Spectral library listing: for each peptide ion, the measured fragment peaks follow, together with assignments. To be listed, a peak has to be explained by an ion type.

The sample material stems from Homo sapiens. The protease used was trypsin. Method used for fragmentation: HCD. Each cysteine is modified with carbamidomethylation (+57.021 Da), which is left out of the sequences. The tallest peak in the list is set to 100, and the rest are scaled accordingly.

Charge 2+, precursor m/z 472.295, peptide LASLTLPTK
129.102	27	y1-H2O
130.086	13	y1-NH3
147.113	18	y1
157.134	69	a2
171.113	4	int. PT-CO
173.129	16	int. SL-CO
183.149	8	int. LP-CO
185.128	31	b2
187.144	2	int. LT-CO
197.129	4	int. LT-H2O
199.109	7	int. PT
201.124	5	int. SL
211.144	14	int. LP
215.140	6	int. LT
230.150	2	y2-H2O
248.160	11	y2
254.150	10	b3-H2O
272.162	4	b3
284.160	9	int. SLT-H2O
302.171	13	int. SLT
327.203	9	y3-H2O
345.213	100	y3
373.210	4	int. ASLT
458.296	13	y4
468.283	4	b5-H2O
559.345	17	y5
672.431	6	y6
741.454	4	y7-H2O
759.461	25	y7
812.491	6	y8-H2O
830.497	12	y8
ID confidence: near certain, 99%

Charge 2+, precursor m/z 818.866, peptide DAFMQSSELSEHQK
110.071	9	H immonium
120.081	100	F immonium
129.102	6	y1-H2O
147.113	5	y1
159.076	15	a2
187.071	23	b2
251.121	16	int. FM-CO
257.161	7	y2-H2O
258.145	9	y2-NH3
260.106	12	int. MQ
266.125	8	int. HQ
275.171	9	y2
279.116	6	int. FM
334.139	85	b3
347.138	5	int. MQS
354.141	4	int. SEH
407.174	5	int. FMQ
412.230	34	y3
465.181	7	b4
482.198	4	int. SEHQ
523.261	3	y4-H2O
541.273	8	y4
577.775	6	y10-H2O(2+)
578.267	7	y10-NH3(2+)
628.305	25	y5
741.389	17	y6
870.435	8	y7
957.462	19	y8
1026.483	5	y9-H2O
1027.473	5	y9-NH3
1044.495	55	y9
1154.540	11	y10-H2O
1155.529	29	y10-NH3
1172.553	22	y10
1303.593	19	y11
ID confidence: near certain, 99%

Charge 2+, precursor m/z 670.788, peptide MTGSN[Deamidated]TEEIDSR
104.053	20	M immonium
159.076	9	int. TG
175.119	19	y1
205.101	60	a2
233.095	43	b2
262.151	100	y2
377.177	14	y3
490.261	14	y4
619.307	18	y5
748.346	14	y6
849.396	31	y7
964.416	37	y8
1108.473	96	y10
ID confidence: near certain, 99%